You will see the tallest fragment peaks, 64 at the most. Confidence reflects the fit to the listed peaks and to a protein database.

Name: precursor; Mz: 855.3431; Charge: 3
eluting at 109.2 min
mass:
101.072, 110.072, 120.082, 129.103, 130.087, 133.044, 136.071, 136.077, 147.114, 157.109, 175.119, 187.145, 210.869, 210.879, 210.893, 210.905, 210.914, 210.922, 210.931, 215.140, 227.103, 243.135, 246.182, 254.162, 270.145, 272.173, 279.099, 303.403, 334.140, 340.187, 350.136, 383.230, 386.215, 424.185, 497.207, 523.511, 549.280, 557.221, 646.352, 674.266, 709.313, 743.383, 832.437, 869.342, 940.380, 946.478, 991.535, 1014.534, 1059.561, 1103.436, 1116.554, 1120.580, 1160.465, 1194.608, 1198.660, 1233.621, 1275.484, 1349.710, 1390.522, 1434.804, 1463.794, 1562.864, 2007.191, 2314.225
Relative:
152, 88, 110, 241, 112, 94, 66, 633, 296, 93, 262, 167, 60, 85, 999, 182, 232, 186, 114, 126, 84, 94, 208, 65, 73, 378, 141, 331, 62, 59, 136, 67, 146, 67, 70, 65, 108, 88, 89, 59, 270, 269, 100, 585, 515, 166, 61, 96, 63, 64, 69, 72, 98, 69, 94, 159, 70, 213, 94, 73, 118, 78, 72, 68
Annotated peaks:
175.119,y1+ +R
272.173,y2+ +P
386.215,y3+ +N
549.280,y4+ +Y
709.313,y5+ +C(+57.02)
869.342,y6+ +C(+57.02)
940.380,y7+ +A
1103.436,y8+ +Y
1160.465,y9+ +G
1275.484,y10+ +D
1390.522,y11+ +D
279.099,b2+ +YD
350.136,b3+ +A
497.207,b4+ +F
157.109,y1-H2O+
254.162,y2-H2O+
270.145,internal PAT
334.140,internal DAF
557.221,internal PATDDG
120.082,F immonium
133.044,C(cam) immonium
136.077,Y immonium
Proposed peptides: {"YDAFMGYGPATDDGYAC(+57.02)C(+57.02)YNPR": "99%"}
Modifications: carbamidomethylation on C17 and carbamidomethylation on C18
Chemical formula: C111H150N28O37S3
Mass error: +7.6 ppm
Bonds covered: 14 of 21
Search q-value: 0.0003
From protein: Carnitine O-Acetyl-Transferase, isoform A (CRAT, Q9VI16)
Position in protein: 593-614
Organism: Drosophila melanogaster
Neutral mass: 2563.007 Da
Order not fixed by the main ion series: Y1-D2, M5-T11

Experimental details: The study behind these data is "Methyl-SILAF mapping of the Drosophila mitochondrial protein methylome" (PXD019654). The sample was prepared from Drosophila melanogaster. The enzyme used for digestion was trypsin. Peptide fragmentation: HCD.